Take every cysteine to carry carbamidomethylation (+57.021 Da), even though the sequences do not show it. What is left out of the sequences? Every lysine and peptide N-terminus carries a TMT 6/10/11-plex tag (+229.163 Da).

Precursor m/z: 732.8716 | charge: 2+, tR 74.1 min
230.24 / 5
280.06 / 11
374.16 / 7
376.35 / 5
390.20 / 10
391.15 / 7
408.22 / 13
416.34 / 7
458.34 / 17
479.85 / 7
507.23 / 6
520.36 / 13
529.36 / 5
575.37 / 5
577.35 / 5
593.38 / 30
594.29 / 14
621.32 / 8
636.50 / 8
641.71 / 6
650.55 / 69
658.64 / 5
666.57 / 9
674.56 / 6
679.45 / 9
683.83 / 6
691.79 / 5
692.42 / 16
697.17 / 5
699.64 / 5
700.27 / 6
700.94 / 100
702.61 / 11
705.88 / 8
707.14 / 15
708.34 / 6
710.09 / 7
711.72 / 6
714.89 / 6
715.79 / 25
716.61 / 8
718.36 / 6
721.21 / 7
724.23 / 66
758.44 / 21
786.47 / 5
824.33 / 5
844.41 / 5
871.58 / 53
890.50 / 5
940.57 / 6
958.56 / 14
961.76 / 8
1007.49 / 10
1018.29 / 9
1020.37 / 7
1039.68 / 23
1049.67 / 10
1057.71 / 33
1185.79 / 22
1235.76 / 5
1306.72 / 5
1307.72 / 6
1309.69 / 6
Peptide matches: {"LDYHISVQNM[Oxidation]": "99%"}
PTMs: oxidation on M10
Monoisotopic mass: 1463.7282 Da
Precursor mass error: +0.3 ppm
Intensity explained: 52%
Backbone bonds with an ion: 8 of 9
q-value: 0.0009
Precursor neutral mass: 1463.729 Da
Termini: one end was not made by the enzyme
Annotated peaks:
ion	m/z
b9^2	650.55
parent-H2O^2	724.23
b5	871.58
b7	1057.71
a3	593.38
b7-H2O	1039.68
b8	1185.79
b4	758.44
b2	458.34
y5	594.29
b6	958.56
y3	408.22
b7-H2O^2	520.36
y2	280.06
y8	1007.49
y3-H2O	390.20
b3	621.32
y4	507.23
b6-H2O	940.57
y5-NH3	577.35
y7	844.41

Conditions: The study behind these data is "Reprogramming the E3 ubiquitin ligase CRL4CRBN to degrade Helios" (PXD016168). The sample under study is from Homo sapiens. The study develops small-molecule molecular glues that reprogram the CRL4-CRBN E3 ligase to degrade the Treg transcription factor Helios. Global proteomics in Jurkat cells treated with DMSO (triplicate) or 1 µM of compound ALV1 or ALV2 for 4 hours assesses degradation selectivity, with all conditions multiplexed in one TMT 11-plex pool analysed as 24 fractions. Recorded for this sample: run type: fraction series; strain: Jurkat; material: cells; health: T-cell acute lymphoblastic leukemia cell line; time: 4 hours; tmt channels: vehicle (DMSO) x3, ALV1 1 µM, ALV2 1 µM; fraction: 22. The peptides result from digestion with trypsin. The fragmentation method was CID, and the measurements were made on Orbitrap Fusion Lumos. Expect fragment mass errors of up to 0.5 m/z.